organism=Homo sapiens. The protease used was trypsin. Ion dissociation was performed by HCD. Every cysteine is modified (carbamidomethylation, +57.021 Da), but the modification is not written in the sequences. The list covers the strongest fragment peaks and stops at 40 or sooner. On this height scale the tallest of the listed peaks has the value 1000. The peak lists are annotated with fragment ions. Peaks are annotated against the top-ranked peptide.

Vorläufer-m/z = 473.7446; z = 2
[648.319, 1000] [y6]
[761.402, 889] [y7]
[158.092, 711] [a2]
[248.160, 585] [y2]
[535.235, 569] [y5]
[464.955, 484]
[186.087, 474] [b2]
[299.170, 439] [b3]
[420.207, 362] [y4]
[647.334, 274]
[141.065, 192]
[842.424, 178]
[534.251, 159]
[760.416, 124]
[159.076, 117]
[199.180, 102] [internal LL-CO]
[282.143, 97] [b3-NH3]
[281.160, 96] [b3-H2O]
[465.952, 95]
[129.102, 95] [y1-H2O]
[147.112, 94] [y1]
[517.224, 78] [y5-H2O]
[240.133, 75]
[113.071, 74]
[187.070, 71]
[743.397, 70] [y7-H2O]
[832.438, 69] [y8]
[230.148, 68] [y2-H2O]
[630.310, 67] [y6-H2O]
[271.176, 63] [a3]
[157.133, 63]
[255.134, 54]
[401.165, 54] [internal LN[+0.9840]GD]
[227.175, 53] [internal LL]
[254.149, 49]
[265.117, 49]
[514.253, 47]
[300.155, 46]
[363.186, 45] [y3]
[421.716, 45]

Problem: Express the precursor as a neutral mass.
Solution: Take the m/z, subtract 1.00728, multiply what remains by 2, and you get 945.475 Da.

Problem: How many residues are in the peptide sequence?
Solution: 9 amino acid residues.

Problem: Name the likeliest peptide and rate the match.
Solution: NALLN[+0.9840]GDTK
Probability: 99%
Competing matches: n/a

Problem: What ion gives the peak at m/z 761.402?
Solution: The signal at m/z 761.402 corresponds to y7, namely the last 7 residues (LLNGDTK), charge 1+.

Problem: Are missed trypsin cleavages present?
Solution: Count: 0.

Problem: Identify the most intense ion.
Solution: Assignment for m/z 648.319: y6, i.e. the last 6 residues (LNGDTK), charge 1+.